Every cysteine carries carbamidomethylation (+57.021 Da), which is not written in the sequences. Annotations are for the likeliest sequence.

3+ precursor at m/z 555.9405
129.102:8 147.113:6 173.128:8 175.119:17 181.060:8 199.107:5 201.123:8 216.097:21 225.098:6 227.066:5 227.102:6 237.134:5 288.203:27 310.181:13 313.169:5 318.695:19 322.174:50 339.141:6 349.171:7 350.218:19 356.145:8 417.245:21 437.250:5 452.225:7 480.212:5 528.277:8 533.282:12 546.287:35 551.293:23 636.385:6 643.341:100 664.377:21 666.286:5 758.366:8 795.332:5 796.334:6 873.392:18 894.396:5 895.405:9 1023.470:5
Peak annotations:
y1+ +R 175.119
y2+ +I 288.203
y3+ +E 417.245
y4+ +E 546.287
y5+ +P 643.341
y5++ 322.174
y6+ +D 758.366
y7+ +D 873.392
b3+ +LVH 350.218
b4+ +S 437.250
b5+ +N 551.293
b6+ +L 664.377
b9+ +EDD 1023.470
y4-H2O+ 528.277
y5-H2O++ 313.169
b5-H2O+ 533.282
a6+ 636.385
internal PE-CO 199.107
internal HS 225.098
internal PE 227.102
internal VH 237.134
internal HSN 339.141
internal PEE 356.145
internal HSNL 452.225
Suggested sequence: LVHSNLEDDPEEIR [0.99]
Mods: none
Share of listed intensity explained: 75%
Bond coverage: 11 of 13
Source protein: Intraflagellar transport protein 22 homolog (IFT22, Q9H7X7)
Location: 145-158
Neutral mass: 1664.800 Da
Further peaks fit a co-eluting peptide: SQVEWMSDK (2+), giving y1+ 147.113, b2+ 216.097, y3+ 349.171, y4+ 480.212, y5+ 666.286, y6+ 795.332, y7+ 894.396

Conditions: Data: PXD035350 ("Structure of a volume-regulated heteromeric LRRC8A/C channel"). Organisms in this study: Homo sapiens and Mus musculus. Proteolysis: trypsin. Acquisition was done on Orbitrap Exploris 480.